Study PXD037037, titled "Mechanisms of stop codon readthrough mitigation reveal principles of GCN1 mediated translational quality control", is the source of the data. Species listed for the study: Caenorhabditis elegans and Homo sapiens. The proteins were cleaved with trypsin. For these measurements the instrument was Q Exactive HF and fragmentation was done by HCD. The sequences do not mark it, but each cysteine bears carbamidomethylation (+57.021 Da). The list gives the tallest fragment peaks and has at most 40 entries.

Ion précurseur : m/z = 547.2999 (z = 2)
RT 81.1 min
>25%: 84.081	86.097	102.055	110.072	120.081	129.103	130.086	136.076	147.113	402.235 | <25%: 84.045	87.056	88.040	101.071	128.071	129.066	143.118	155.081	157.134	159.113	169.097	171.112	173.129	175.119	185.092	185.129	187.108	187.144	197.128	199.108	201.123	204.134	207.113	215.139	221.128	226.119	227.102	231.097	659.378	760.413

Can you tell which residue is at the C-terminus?
K, lysine.

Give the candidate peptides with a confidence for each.
VSFTGSIPTGK
Match confidence: 99%
Other contenders: none found

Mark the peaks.
* 147.113 = y1 +K
* 204.134 = y2 +G
* 402.235 = y4 +PT
* 659.378 = y7 +GSI
* 187.108 = b2 +VS
* 129.103 = y1-H2O
* 130.086 = y1-NH3
* 169.097 = b2-H2O
* 159.113 = a2
* 171.112 = int PT-CO
* 173.129 = int SI-CO
* 199.108 = int PT
* 201.123 = int SI
* 84.081 = immonium K-NH3
* 86.097 = immonium L/I
* 120.081 = immonium F

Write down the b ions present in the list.
b2.

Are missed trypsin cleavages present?
None were missed.